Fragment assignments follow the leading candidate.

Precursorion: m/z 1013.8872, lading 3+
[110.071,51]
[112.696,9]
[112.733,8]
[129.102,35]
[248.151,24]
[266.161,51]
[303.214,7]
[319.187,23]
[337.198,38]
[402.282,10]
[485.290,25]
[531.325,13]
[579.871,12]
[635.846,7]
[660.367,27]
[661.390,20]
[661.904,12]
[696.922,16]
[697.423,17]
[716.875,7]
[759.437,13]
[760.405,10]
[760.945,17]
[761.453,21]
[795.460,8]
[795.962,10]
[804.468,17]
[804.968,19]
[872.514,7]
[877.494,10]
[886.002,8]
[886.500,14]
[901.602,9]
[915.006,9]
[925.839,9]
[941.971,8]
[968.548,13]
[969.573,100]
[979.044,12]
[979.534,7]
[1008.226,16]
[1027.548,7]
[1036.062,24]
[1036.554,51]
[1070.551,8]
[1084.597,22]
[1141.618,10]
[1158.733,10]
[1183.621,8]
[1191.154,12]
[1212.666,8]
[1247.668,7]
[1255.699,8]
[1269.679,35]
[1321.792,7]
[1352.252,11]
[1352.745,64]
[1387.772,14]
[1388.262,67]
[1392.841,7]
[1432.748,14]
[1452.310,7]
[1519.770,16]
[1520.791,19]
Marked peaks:
303.214 → y2
402.282 → y3
531.325 → y4
660.367 → y5
759.437 → y6
872.514 → y7
969.573 → y8
485.290 → y8^2
1084.597 → y9
1212.666 → y10
1269.679 → y11
1432.748 → y12
716.875 → y12^2
1519.770 → y13
1352.252 → y24^2
1387.772 → y25^2
266.161 → b2
337.198 → b3
901.602 → b8
1158.733 → b11
579.871 → b11^2
1321.792 → b12
1392.841 → b13
696.922 → b13^2
760.945 → b14^2
804.468 → b15^2
886.002 → b16^2
1036.062 → b19^2
129.102 → y1-18
248.151 → b2-18
319.187 → b3-18
795.460 → b15-18^2
795.962 → b15-17^2
877.494 → b16-17^2
1027.548 → b19-17^2
1008.226 → prec-17^3
110.071 → Imm-H
697.423 → b13^2 isotope
761.453 → b14^2 isotope
804.968 → b15^2 isotope
886.500 → b16^2 isotope
Candidates, best first:
  HKAPIKLITGVYAQSYGQDPLVEEVRK, probability 0.90
Elemental formula: C138H223N37O40
Monoisotopic mass: 3038.6553 Da
Precursor error: -5.1 ppm
Explained intensity: 68%
Bonds covered: 18 of 26
Protein: methylmalonyl-CoA mutase (Amuc_1983, B2UNS8)
Location: 545-571
Species: Akkermansia muciniphila
Precursor neutral mass: 3038.640 Da
Residues whose order the peaks leave open: H1-K2, P4-I8, T9-V11, R26-K27

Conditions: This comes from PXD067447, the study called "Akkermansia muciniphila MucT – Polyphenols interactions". Organism(s): Akkermansia muciniphila ATCC BAA-835. Experimental condition: strain: MucT (ATCC BAA-835); material: cells; medium: basal medium; treatment: vehicle control; time: 21 h. Enzymatic digestion was performed using trypsin. Note that the data were acquired on Orbitrap Exploris 480 with HCD fragmentation.